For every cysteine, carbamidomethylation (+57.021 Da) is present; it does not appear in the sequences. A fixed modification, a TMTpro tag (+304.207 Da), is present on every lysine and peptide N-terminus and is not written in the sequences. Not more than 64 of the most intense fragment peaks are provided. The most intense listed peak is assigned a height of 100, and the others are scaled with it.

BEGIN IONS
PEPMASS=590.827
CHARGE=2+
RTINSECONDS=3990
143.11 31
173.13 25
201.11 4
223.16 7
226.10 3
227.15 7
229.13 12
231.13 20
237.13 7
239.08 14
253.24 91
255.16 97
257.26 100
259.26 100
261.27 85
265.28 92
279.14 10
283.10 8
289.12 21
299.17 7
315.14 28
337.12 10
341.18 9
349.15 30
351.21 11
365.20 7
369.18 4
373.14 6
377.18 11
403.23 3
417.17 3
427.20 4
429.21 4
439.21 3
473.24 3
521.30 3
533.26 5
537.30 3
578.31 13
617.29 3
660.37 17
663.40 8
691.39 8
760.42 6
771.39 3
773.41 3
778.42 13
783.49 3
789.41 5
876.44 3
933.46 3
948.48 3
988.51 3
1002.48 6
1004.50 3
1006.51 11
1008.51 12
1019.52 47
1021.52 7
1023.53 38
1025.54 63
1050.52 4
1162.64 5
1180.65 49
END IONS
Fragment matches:
* 403.23 = y_3 +LDR
* 660.37 = y_6 +GIS
* 789.41 = y_7 +E
* 578.31 = b_3 +SEG
* 691.39 = b_4 +I
* 778.42 = b_5 +S
* 473.24 = y_4-NH3
* 771.39 = y_7-H2O
* 760.42 = b_5-H2O
* 663.40 = a_4
* 1180.65 = parent
Peptide candidates:
#1 SEGISLDR, probability 0.90
Formula: C43[13C]7H86N12[15N]2O18
Explained intensity: 10%
Bond coverage: 5 of 7
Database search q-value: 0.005
Precursor neutral mass: 1179.639 Da
Order taken from the database: L6-R8

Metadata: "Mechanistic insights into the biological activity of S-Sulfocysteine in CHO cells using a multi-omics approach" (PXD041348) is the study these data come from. The sample material stems from Cricetulus griseus. Recorded for this sample: run type: fraction series; strain: CHO-K1 GS; material: cells; extract: tryptic peptides, high pH reversed-phase fraction; fraction: fraction 1. Proteolysis: trypsin. Instrument for these spectra: timsTOF Pro.